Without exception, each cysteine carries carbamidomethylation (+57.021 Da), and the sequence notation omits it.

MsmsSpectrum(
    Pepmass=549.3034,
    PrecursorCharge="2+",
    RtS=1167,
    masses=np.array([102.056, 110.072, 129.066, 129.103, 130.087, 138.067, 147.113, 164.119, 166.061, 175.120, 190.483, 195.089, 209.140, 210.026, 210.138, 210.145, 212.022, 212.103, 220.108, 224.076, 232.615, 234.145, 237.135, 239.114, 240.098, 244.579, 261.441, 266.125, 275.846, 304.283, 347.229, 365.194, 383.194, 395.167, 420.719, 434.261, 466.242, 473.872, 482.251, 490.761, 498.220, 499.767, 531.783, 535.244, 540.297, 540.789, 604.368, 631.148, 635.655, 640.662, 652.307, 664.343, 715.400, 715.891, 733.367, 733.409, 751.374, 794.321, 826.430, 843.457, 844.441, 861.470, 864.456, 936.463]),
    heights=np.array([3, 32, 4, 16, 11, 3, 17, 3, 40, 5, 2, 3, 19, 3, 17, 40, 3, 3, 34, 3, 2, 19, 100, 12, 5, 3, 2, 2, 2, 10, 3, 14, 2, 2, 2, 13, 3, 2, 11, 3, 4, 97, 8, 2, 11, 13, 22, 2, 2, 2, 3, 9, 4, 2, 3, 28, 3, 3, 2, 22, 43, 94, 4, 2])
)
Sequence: VHQEGLSLSK
P(correct): 99%
Modified residues: none | Elemental formula: C47H80N14O16 | Precursor error: +4.2 ppm | Bond coverage: 8 of 9 | From protein: Zinc finger protein 623 (ZNF623, O75123) | Precursor neutral mass: 1096.592 Da | Residues the ladder does not order: G5-L6
Fragment matches:
147.113  y1+
234.145  y2+
347.229  y3+
434.261  y4+
604.368  y6+
733.409  y7+
861.470  y8+
499.767  y9++
237.135  b2+
365.194  b3+
664.343  b6+
751.374  b7+
864.456  b8+
129.103  y1-H2O+
130.087  y1-NH3+
715.400  y7-H2O+
843.457  y8-H2O+
844.441  y8-NH3+
490.761  y9-H2O++
733.367  b7-H2O+
209.140  a2+
540.297  precursor-H2O++
540.789  precursor-NH3++
266.125  HQ internal
395.167  HQE internal
102.056  Imm-E
110.072  Imm-H

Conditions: This one is from Homo sapiens. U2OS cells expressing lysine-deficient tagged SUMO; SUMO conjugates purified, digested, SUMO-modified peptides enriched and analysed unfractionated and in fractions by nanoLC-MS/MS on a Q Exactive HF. The sample: strain: U2OS; material: cells; method: Q Exactive HF; fraction: F2. Proteolytic enzyme: trypsin. Precursor fragmentation: HCD.